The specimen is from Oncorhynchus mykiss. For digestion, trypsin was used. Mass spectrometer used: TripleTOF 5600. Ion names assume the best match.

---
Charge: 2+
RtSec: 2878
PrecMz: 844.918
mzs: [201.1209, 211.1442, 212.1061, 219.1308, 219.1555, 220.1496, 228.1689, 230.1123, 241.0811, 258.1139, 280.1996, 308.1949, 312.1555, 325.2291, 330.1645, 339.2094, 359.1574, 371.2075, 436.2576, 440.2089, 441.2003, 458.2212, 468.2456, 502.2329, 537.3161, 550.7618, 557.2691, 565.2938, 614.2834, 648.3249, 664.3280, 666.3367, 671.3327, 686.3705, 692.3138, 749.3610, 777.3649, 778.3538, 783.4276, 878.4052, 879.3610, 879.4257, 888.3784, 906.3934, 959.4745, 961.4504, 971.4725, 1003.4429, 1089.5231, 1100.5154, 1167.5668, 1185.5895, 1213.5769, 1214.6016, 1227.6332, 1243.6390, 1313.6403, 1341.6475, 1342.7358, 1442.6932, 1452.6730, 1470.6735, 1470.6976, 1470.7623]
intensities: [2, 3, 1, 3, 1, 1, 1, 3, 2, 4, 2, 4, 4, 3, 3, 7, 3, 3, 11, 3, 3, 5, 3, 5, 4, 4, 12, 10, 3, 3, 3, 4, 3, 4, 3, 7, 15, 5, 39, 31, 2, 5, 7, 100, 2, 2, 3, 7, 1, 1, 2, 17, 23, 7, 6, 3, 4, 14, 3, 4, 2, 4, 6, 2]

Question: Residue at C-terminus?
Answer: V, valine.

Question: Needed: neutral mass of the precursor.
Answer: 1687.821 Da [(m/z − 1.00728) × 2].

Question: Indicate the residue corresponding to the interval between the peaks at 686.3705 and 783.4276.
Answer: The spacing comes out at 97.0571. That corresponds to proline (P), residue mass 97.0528.

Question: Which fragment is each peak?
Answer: b8 at 906.3934, y7 at 783.4276, a8 at 878.4052, b11 at 1213.5769, a11 at 1185.5895, b7 at 777.3649, b12 at 1341.6475, b5 at 557.2691, int PPIQ at 436.2576, a7 at 749.3610, b8-H2O at 888.3784, b9 at 1003.4429, b13 at 1470.6976, b9(2+) at 502.2329, y4-H2O at 458.2212, y6 at 686.3705, b10(2+) at 550.7618, a13 at 1442.6932, int PIQE at 468.2456, b6 at 614.2834, int QET at 359.1574, b12(2+) at 671.3327, y2 at 219.1308, y3-H2O at 330.1645, b3 at 371.2075, int PI at 211.1442, b13-H2O at 1452.6730, y2-H2O at 201.1209, b10 at 1100.5154

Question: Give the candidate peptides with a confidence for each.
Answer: VDRADGYEPPIQETV (fairly high)

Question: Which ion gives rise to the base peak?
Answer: For m/z 906.3934, the assignment is b8: the first 8 residues (VDRADGYE), charge 1+.